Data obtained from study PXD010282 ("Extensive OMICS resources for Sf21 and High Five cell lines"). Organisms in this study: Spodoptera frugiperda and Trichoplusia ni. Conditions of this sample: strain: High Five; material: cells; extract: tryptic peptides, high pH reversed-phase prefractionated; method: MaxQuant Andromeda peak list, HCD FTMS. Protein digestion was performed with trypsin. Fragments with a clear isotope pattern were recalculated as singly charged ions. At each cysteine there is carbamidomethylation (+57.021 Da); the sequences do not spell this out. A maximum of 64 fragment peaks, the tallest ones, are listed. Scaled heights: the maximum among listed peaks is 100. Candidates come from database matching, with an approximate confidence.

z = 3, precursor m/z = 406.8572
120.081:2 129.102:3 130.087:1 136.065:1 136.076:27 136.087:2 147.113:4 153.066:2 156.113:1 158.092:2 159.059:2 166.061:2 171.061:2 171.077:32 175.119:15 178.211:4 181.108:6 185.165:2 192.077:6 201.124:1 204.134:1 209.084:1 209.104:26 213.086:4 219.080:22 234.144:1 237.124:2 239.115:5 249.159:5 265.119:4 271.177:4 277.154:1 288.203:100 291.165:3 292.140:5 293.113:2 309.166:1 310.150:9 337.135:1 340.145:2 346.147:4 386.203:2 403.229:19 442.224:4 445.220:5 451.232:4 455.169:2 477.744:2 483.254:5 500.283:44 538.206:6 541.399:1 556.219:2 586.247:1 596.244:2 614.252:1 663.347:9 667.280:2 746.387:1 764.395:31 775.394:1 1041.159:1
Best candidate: DMAHTYPDLR (confident, 99%)
Modified residues: none; Monoisotopic mass: 1217.5499 Da; Matched intensity: 78%; Bond coverage: 7 of 9; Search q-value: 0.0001; Order not fixed by the main ion series: D1-A3
Identified fragments: 136.076 immonium Y | 158.092 y1-NH3 | 175.119 y1 | 181.108 internal-AH-CO | 209.104 internal-AH | 213.086 internal-PD | 219.080 a2 | 237.124 internal-TY-CO | 239.115 internal-HT | 265.119 internal-TY | 271.177 y2-NH3 | 288.203 y2 | 292.140 internal-AHT-H2O | 310.150 internal-AHT | 340.145 internal-MAH | 386.203 y3-NH3 | 403.229 y3 | 442.224 y7-H2O++ | 451.232 y7++ | 455.169 b4 | 477.744 y8-H2O++ | 483.254 y4-NH3 | 500.283 y4 | 538.206 b5-H2O | 556.219 b5 | 663.347 y5 | 746.387 y6-H2O | 764.395 y6